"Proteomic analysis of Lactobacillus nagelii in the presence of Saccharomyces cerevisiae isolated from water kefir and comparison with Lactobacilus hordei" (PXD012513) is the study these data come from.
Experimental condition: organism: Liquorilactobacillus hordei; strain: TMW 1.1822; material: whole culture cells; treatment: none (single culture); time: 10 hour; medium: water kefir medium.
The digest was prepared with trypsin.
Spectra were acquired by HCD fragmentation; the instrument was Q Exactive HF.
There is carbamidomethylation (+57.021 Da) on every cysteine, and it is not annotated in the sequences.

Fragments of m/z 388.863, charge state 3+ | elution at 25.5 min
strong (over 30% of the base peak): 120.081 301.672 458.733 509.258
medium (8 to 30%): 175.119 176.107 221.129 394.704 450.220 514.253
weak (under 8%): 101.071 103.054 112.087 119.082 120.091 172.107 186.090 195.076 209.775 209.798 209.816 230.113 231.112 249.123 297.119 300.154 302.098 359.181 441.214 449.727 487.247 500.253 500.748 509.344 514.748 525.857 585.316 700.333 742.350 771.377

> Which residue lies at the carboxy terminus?
Arginine (R).

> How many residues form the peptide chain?
It has 10 residues.

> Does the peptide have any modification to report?
None to report.

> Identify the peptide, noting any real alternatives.
FTQADGRVDR
Probability correct: 99%
Not ruled out: n/a

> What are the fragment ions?
175.12 [y1] | 301.67 [y5^2+] | 359.18 [y6^2+] | 394.70 [y7^2+] | 458.73 [y8^2+] | 509.26 [y9^2+] | 249.12 [b2] | 585.32 [y5-17] | 700.33 [y6-17] | 771.38 [y7-17] | 449.73 [y8-18^2+] | 450.22 [y8-17^2+] | 500.25 [y9-18^2+] | 500.75 [y9-17^2+] | 231.11 [b2-18] | 221.13 [a2] | 230.11 [internal-TQ] | 101.07 [imm(Q)] | 112.09 [imm(R-17)] | 120.08 [imm(F)]

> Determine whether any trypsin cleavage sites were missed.
The missed-cleavage count is 1, with no cut after R7.

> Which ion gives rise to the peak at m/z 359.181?
The signal at m/z 359.181 is annotated y6^2+: the last 6 residues (DGRVDR), charge 2+.